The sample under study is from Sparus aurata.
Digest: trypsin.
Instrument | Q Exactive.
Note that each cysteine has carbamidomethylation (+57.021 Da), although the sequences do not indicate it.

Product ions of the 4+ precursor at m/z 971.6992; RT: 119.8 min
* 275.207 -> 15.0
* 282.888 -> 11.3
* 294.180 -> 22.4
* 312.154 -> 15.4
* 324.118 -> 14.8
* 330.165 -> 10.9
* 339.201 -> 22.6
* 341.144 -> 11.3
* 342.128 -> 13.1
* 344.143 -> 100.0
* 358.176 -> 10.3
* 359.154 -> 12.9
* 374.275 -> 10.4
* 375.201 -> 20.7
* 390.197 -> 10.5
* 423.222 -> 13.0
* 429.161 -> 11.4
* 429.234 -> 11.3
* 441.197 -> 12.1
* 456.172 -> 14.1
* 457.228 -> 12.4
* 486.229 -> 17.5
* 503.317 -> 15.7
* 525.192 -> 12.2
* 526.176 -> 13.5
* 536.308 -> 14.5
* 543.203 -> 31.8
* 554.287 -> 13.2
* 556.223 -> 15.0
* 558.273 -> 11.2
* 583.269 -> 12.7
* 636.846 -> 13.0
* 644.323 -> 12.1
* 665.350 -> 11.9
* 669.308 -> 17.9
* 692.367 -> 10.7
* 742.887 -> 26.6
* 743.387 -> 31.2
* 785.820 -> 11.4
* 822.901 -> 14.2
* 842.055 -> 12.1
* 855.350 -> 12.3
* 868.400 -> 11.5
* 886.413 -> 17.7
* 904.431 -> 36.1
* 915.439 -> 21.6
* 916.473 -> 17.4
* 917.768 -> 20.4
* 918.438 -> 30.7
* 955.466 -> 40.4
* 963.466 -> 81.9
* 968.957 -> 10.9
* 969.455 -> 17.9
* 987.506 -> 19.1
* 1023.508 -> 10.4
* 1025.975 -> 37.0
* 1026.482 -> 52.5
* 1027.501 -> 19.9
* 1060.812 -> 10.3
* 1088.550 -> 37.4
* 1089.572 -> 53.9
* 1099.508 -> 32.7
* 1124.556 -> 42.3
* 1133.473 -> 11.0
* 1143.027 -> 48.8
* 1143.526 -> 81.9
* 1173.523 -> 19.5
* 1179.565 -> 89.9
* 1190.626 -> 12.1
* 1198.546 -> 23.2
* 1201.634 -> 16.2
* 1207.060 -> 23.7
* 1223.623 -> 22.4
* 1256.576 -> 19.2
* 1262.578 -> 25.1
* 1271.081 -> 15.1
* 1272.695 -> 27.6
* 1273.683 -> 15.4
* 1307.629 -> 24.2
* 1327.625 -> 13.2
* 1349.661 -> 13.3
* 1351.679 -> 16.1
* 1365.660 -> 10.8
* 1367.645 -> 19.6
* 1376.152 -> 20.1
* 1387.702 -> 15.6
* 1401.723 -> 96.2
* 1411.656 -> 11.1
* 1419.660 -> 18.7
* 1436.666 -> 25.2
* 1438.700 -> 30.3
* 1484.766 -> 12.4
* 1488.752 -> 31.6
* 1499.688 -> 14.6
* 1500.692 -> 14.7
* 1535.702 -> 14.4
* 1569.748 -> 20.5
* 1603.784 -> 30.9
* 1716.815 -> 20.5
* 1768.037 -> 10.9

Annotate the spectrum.
275.207 → y_2
374.275 → y_3
503.317 → y_4
1272.695 → y_10
636.846 → y_10^2
1387.702 → y_11
1484.766 → y_12
742.887 → y_12^2
822.901 → y_13^2
904.431 → y_14^2
968.957 → y_15^2
1025.975 → y_16^2
1099.508 → y_17^2
1143.027 → y_18^2
1207.060 → y_19^2
1271.081 → y_20^2
1327.625 → y_21^2
1376.152 → y_22^2
917.768 → y_22^3
1419.660 → y_23^2
1499.688 → y_24^2
344.143 → b_3
457.228 → b_4
558.273 → b_5
886.413 → b_8
1133.473 → b_10
1198.546 → y_19-NH3^2
1262.578 → y_20-NH3^2
1367.645 → y_22-NH3^2
669.308 → b_6-H2O
868.400 → b_8-H2O
429.234 → a_4
312.154 → internal DLT-H2O
330.165 → internal DLT
339.201 → internal PLQ
341.144 → internal TEQ-H2O
359.154 → internal TEQ
743.387 → y_12^2 iso1
969.455 → y_15^2 iso1
1026.482 → y_16^2 iso1
1143.526 → y_18^2 iso1

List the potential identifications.
DLDLTEQACSPLQQSFNEYCPDIQRQEDEVKK
Certainty: 99%
Likely co-fragmented peptide: QVFMSQVTTETEFLQR/2 at m/z 972.47, with b_3 375.201, y_5 692.367, y_8 1023.508, y_9 1124.556, y_10 1223.623, y_11 1351.679, y_13 1569.748, y_14 1716.815